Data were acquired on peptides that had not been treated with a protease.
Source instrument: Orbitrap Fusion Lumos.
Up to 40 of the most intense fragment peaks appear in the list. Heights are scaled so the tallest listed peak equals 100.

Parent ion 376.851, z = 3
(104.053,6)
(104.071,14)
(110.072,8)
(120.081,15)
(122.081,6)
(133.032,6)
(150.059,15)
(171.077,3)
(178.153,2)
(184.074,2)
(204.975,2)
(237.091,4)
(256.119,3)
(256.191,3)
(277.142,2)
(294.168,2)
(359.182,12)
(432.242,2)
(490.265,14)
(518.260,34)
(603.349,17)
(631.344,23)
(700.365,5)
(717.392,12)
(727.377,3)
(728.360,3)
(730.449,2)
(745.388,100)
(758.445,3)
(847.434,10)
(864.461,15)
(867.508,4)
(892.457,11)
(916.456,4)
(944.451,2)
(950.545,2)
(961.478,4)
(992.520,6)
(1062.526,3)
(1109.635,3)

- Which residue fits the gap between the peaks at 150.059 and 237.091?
  Gap of 87.032 observed, consistent with residue mass 87.032 for serine (S).

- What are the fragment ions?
  150.059 = y1 | 237.091 = y2 | 294.168 = b2 | 518.260 = b4 | 631.344 = b5 | 745.388 = b6 | 892.457 = b7 | 277.142 = b2-NH3 | 727.377 = b6-H2O | 728.360 = b6-NH3 | 961.478 = b8-H2O | 490.265 = a4 | 603.349 = a5 | 717.392 = a6 | 864.461 = a7 | 104.053 = Imm-M | 110.072 = Imm-H | 120.081 = Imm-F

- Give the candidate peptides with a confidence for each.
  HRSHLNFSM
ID confidence: 99%
Competing matches: none

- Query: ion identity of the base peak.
  It is b6 at m/z 745.388: the first 6 residues (HRSHLN), charge 1+.